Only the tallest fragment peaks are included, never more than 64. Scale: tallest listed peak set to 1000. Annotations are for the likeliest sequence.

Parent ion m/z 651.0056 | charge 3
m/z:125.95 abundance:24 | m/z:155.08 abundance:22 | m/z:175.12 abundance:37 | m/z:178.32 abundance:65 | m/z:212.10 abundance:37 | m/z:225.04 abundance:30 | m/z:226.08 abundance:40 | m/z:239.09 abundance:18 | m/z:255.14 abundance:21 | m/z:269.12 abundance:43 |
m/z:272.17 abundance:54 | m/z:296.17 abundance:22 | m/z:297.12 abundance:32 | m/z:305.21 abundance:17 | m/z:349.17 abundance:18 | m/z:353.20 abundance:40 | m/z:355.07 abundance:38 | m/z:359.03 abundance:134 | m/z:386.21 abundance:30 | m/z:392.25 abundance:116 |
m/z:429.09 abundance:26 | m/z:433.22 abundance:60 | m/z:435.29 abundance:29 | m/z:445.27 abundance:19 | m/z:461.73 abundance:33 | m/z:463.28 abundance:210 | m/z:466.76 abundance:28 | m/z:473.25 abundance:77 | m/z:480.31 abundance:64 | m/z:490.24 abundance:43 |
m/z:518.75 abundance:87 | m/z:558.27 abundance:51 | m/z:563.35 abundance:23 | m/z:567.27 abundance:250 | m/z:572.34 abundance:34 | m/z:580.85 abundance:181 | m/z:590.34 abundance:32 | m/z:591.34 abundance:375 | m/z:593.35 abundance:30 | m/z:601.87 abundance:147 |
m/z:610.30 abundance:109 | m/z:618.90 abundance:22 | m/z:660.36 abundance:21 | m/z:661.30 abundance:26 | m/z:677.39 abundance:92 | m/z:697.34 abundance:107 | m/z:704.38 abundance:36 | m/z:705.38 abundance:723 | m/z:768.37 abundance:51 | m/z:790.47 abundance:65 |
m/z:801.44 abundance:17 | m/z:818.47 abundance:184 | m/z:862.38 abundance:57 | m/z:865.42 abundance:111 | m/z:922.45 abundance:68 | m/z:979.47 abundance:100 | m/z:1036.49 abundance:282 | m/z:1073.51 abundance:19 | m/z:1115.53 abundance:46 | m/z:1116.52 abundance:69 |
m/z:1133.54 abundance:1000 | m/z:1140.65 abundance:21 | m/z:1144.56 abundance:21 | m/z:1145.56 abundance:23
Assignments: 175.12: y1, 272.17: y2, 386.21: y3, 473.25: y4, 610.30: y5, 697.34: y6, 349.17: y6 2+, 768.37: y7, 865.42: y8, 433.22: y8 2+, 922.45: y9, 461.73: y9 2+, 979.47: y10, 490.24: y10 2+, 1036.49: y11, 518.75: y11 2+, 1133.54: y12, 567.27: y12 2+, 392.25: b1, 463.28: b2, 591.34: b3, 705.38: b4, 818.47: b5, 255.14: y2-NH3, 1115.53: y12-H2O, 1116.52: y12-NH3, 558.27: y12-H2O 2+, 445.27: b2-H2O, 801.44: b5-NH3, 435.29: a2, 563.35: a3, 677.39: a4, 790.47: a5, 155.08: PG internal, 212.10: NP internal, 269.12: PGGG internal, 305.21: cleaved tag
ID: (tmtpro)-SAQNLPGGGPASHSNPR
Probability correct: 0.99
Modified residues: a TMTpro tag on the N-terminus
Molecular formula: C75[13C]7H132N26[15N]2O27
Error: -2.2 ppm
Bond coverage: 16 of 16
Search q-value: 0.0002
Protein match: Centrosomal protein of 41 kDa (CEP41, Q9BYV8)
Observed mass: 1949.995 Da

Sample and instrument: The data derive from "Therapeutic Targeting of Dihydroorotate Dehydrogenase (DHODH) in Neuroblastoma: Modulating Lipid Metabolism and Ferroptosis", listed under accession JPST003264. Sample: Homo sapiens. The sample: strain: SK-N-BE(2)C; material: cells; medium: DMEM with 10% fetal bovine serum; mixed conditions: Regorafenib vs DMSO vehicle, DHODH shRNA knockdown vs LacZ control; fraction: fraction 7. Proteolysis: trypsin. Instrument = Orbitrap Fusion Lumos; fragmentation = HCD.